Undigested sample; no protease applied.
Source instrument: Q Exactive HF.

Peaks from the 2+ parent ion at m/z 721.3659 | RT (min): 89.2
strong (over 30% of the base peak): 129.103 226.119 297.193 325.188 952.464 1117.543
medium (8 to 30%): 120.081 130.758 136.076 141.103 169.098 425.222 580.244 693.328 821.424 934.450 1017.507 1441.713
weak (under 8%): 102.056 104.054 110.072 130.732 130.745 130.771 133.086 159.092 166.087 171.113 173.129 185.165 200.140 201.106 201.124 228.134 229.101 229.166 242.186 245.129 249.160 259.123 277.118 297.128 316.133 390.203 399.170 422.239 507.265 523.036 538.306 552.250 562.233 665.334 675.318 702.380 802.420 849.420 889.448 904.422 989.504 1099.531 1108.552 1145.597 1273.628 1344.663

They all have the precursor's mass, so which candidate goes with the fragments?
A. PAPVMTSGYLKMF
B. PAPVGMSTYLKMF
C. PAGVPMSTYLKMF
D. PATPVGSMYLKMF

Choice C (PAGVPMSTYLKMF).

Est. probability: 99%
Identified fragments: y9 at 1117.54 | a4 at 297.19 | b3 at 226.12 | b4 at 325.19 | int. PMSTYL at 693.33 | b2 at 169.10 | Imm-F at 120.08 | Imm-Y at 136.08 | a2 at 141.10 | int. PMSTY at 580.24 | b10 at 1017.51 | y3 at 425.22 | precursor at 1441.71 | y2 at 297.13 | y11 at 1273.63 | Imm-M at 104.05 | int. LK at 242.19 | y7 at 889.45 | b9 at 904.42 | y4 at 538.31 | y12 at 1344.66 | y9-H2O at 1099.53 | int. PMS at 316.13 | int. AGV at 228.13 | b11 at 1145.60 | y6 at 802.42 | y1 at 166.09 | b5 at 422.24 | int. PM-CO at 201.11 | int. PM at 229.10